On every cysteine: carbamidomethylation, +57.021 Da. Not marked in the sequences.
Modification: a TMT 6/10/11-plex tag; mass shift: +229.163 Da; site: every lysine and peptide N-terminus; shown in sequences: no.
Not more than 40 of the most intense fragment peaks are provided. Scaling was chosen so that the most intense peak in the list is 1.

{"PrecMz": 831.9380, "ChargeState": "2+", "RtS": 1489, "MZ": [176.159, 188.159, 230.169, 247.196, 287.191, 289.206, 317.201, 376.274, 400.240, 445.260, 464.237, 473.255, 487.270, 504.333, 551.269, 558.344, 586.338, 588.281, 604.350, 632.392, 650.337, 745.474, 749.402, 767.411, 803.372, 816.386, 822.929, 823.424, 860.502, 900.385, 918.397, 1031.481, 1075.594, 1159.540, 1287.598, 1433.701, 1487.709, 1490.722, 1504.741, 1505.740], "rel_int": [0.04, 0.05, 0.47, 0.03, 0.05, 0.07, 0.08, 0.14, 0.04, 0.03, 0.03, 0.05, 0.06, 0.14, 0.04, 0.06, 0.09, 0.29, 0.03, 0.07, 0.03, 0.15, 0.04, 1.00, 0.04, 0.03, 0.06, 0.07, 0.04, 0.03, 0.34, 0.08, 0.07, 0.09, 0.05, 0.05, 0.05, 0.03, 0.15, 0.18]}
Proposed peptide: GGEDTNDLQQK (prob. 0.99)
Mods: only the fixed ones | Calculated monoisotopic mass: 1661.8626 Da | Explained intensity: 51% | Backbone bonds with an ion: 8 of 10 | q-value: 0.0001 | Measured neutral mass: 1661.861 Da | Residues whose order the peaks leave open: G2-E3, T5-N6
Interpreted peaks: 230.169 = cleaved tag, 918.397 = b7, 588.281 = b4, 745.474 = y4, 376.274 = y1, 504.333 = y2, 1159.540 = b9, 1031.481 = b8, 632.392 = y3, 1075.594 = y7, 823.424 = precursor-17^2, 822.929 = precursor-18^2, 473.255 = b3, 287.191 = b1, 1287.598 = b10, 860.502 = y5, 803.372 = b6, 445.260 = a3, 900.385 = b7-18

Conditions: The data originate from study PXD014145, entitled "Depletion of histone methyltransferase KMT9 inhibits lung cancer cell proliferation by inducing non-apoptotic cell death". The sample derives from Homo sapiens. Conditions of this sample: strain: A549; material: cells; time: 3 days after transfection; medium: DMEM with 10% fetal calf serum; mixed conditions: siControl and siKMT9alpha knock-down, 4 replicates each. The protease here was trypsin. The spectra come from Q Exactive, and fragmentation was by HCD.